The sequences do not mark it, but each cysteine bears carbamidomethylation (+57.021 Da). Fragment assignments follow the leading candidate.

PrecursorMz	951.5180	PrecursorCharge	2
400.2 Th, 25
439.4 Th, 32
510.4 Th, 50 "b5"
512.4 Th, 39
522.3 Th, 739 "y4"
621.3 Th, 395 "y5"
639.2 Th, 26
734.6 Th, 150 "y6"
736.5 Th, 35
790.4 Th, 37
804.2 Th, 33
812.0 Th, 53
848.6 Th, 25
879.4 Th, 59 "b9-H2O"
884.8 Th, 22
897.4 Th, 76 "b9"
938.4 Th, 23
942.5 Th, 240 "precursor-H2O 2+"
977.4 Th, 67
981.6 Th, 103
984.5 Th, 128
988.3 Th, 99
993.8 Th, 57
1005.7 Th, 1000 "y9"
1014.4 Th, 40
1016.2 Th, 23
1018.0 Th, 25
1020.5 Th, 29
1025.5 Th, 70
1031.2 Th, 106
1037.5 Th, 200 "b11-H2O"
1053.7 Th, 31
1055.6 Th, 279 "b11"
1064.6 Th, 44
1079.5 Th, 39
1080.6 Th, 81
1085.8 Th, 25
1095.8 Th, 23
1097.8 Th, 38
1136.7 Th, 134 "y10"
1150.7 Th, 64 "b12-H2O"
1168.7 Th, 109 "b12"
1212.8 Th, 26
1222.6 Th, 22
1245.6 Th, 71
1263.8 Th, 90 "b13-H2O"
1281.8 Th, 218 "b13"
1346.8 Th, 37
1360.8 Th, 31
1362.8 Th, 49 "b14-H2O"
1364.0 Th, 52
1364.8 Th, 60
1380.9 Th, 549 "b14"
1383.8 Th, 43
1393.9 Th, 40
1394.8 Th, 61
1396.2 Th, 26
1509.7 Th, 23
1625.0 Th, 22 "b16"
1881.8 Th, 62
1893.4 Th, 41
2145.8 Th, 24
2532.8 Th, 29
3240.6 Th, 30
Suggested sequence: APILDGAQMGTLIVPFMK (probable, 90%)
Modifications: none
Elemental formula: C87H144N20O23S2
Calculated mass: 1901.0155 Da
Backbone bonds with an ion: 8 of 17
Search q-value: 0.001
Precursor neutral mass: 1901.021 Da
Order not fixed by the main ion series: A1-D5, G6-Q8, G10-T11, P15-F16, M17-K18

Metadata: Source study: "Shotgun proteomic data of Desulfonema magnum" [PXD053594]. Material from Desulfonema magnum str. Montpellier was analysed. The study asks how the sulfate-reducing Desulfobacteraceae family achieves its broad substrate range, using proteogenomics of six representative species grown on many substrates. This dataset holds shotgun proteomes of Desulfonema magnum cells grown with different single organic substrates (aliphatic acids and aromatic compounds), one run per substrate here. Sample details: material: cells; medium: p-cresol; extract: whole-cell lysate, in-solution tryptic digest (shotgun). Peptides were generated by digestion with trypsin. What were the spectra measured on? Bruker Daltonics amaZon series. Fragment m/z values are accurate only to about 0.5.